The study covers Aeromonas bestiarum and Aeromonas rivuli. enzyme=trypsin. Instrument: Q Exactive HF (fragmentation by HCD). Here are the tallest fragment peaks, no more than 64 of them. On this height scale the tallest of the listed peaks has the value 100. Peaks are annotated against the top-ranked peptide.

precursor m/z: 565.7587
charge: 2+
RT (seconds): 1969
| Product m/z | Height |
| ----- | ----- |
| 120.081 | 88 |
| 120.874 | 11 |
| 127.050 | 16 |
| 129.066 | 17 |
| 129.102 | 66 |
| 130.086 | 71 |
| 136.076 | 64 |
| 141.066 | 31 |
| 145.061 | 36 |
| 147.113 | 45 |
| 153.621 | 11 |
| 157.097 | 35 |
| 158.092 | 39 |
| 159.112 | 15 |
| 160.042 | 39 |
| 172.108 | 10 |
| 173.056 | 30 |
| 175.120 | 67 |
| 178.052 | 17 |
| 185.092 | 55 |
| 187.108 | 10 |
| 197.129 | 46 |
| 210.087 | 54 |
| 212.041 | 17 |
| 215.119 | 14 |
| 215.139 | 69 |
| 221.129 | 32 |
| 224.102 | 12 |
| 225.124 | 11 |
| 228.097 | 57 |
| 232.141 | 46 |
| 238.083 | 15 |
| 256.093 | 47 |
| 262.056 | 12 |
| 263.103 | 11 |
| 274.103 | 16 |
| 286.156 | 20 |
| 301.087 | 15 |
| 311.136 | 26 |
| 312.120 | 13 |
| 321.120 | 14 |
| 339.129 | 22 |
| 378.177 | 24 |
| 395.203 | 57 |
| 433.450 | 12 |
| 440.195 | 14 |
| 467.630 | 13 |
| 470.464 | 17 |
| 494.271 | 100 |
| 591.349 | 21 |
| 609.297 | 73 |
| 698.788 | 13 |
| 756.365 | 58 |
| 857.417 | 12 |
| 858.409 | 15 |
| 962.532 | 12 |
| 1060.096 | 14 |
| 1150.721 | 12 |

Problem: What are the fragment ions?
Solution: y1 = 175.12, y2 = 232.14, y3 = 395.20, y4 = 494.27, y5 = 609.30, y6 = 756.37, y7 = 857.42, b2 = 173.06, b3 = 274.10, y1-NH3 = 158.09, y3-NH3 = 378.18, b3-H2O = 256.09, a2 = 145.06, internal FD = 263.10, immonium F = 120.08, immonium Y = 136.08

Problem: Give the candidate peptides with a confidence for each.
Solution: DGTTFDVYGR
Assignment confidence: 0.99

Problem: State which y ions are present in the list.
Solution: y1, y2, y3, y4, y5, y6 and y7.

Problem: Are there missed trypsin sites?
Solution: There are none.

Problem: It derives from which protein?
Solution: Outer membrane protein Aha1 (ahal, I3QPT5, Aeromonas caviae), residues 27 to 36; it is shared, with other genes numbering 8.